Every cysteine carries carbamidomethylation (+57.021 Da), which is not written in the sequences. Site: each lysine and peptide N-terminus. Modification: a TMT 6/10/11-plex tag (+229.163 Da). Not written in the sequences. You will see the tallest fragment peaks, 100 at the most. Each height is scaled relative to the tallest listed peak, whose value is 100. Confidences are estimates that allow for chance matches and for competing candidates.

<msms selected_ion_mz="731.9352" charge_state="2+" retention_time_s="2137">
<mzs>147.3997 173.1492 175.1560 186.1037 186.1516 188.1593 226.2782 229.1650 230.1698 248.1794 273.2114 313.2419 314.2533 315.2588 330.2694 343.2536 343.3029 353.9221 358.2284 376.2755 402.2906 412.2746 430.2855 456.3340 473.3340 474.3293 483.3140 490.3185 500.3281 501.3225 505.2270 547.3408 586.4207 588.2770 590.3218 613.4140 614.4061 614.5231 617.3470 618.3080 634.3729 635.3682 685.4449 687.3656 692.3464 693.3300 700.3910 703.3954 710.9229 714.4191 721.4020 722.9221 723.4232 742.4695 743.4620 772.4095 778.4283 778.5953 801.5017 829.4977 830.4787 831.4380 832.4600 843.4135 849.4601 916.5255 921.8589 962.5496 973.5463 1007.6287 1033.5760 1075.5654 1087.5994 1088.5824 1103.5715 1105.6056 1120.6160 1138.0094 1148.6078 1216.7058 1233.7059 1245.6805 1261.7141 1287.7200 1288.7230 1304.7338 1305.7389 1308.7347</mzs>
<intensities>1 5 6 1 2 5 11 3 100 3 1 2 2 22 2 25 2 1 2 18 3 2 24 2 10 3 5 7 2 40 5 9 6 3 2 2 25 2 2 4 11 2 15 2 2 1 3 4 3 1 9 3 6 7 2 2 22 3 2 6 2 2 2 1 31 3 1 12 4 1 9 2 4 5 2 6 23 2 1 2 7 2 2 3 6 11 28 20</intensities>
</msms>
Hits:
1) LSAIAGSSGNK, 0.99
Modified residues: only the fixed ones
Error: +0.1 ppm
Intensity explained: 69%
Bonds covered: 10 of 10
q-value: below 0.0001
Protein match: Signal-induced proliferation-associated 1-like protein 3 (SIPA1L3, O60292)
Position in protein: 1232-1242
Taxon: Homo sapiens
Neutral mass: 1461.856 Da
Order taken from the database: none
Annotation:
whole tag: 230.1698
a1+: 315.2588
b1+: 343.2536
y1+: 376.2755
a2+: 402.2906
b2-H2O+: 412.2746
b2+: 430.2855
a3+: 473.3340
b3-H2O+: 483.3140
y2+: 490.3185
b3+: 501.3225
y3+: 547.3408
b4+: 614.4061
y4-NH3+: 617.3470
y4+: 634.3729
b5+: 685.4449
y5-H2O+: 703.3954
y5+: 721.4020
p-H2O++: 722.9221
p-NH3++: 723.4232
b6+: 742.4695
y6+: 778.4283
a7+: 801.5017
b7+: 829.4977
y7+: 849.4601
b8+: 916.5255
y8+: 962.5496
b9+: 973.5463
y9+: 1033.5760
b10+: 1087.5994
y10+: 1120.6160

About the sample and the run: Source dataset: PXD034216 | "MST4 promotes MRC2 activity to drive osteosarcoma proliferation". The origin of the sample is Homo sapiens. Sample conditions: strain: SaOS-2; material: osteosarcoma cells; tmt mix: MST4 overexpression and empty vector control, three replicates each. Enzymatic digestion was performed using trypsin. How were the spectra acquired? On Orbitrap Fusion, using HCD.